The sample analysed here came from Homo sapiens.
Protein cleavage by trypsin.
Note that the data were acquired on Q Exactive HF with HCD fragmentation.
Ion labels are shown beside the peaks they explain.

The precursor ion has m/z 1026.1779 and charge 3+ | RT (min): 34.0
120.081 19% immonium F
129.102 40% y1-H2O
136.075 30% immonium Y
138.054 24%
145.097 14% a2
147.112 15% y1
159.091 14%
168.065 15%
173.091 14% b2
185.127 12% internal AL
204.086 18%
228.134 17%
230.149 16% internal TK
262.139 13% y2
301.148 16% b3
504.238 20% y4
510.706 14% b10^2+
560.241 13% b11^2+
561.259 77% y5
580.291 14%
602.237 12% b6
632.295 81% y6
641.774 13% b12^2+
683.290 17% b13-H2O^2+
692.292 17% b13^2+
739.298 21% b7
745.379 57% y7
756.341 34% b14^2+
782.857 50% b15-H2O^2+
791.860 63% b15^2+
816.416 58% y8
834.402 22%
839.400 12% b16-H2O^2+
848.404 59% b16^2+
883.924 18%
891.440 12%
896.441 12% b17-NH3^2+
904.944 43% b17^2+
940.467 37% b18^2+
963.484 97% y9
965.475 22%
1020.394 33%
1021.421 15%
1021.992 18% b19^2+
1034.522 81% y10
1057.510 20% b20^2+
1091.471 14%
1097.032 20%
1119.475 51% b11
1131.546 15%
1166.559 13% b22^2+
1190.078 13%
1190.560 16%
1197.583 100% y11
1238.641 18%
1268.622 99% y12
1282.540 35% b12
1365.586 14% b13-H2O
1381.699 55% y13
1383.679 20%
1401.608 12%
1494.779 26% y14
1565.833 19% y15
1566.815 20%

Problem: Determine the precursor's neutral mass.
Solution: The expression (m/z − 1.00728) × 3 evaluates to 3075.512 Da.

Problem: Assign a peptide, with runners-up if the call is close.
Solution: TAQEGDHGSHVYTKALLAYAFALAGNQDK
Confidence: 99%

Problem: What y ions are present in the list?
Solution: y1, y2, y4, y5, y6, y7, y8, y9, y10, y11, y12, y13, y14 and y15.

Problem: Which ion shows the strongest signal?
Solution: m/z: 1197.583 | Ion: y11 | Description: the last 11 residues (YAFALAGNQDK), charge 1+

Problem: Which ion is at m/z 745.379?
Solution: That's y7 at m/z 745.379, in other words the last 7 residues (LAGNQDK), charge 1+.

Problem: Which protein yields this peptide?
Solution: Alpha-2-macroglobulin (A2M, P01023), residues 1134 to 1162.